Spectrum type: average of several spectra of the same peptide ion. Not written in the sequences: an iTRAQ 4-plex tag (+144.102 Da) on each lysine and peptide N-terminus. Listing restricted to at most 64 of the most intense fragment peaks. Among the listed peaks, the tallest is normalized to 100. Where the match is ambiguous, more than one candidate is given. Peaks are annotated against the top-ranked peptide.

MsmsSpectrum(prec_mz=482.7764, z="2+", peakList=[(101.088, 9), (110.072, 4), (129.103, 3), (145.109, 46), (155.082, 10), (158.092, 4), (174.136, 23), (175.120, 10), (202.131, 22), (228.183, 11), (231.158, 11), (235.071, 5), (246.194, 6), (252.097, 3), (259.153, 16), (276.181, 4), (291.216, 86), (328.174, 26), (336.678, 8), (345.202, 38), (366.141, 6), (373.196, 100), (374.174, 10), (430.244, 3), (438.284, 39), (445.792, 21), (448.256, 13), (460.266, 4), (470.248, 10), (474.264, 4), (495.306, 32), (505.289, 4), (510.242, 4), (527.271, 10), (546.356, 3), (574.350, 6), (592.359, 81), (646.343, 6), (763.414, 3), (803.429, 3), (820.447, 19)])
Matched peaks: 291.216: y1, 438.284: y2, 495.306: y3, 592.359: y4, 202.131: b1, 259.153: b2, 373.196: b3, 470.248: b4, 527.271: b5, 574.350: y4-H2O, 510.242: b5-NH3, 174.136: a1, 231.158: a2, 345.202: a3, 474.264: precursor-NH3^2+, 155.082: internal PG, 145.109: whole tag
Candidates:
#1 GGNPGFK, probability 0.99
Mods: only the fixed ones; Molecular formula: C38[13C]6H69N11[15N]2O11; Calculated monoisotopic mass: 963.5382 Da; Matched intensity: 74%; Bonds covered: 6 of 6; From protein: Malate dehydrogenase 2, peroxisomal (PMDH2, Q9ZP05); Location: 38-44; Protein's organism: Arabidopsis thaliana; Stretches of unproven order: none

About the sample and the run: The sample was prepared from Arabidopsis thaliana. MS2 fragmentation method: HCD.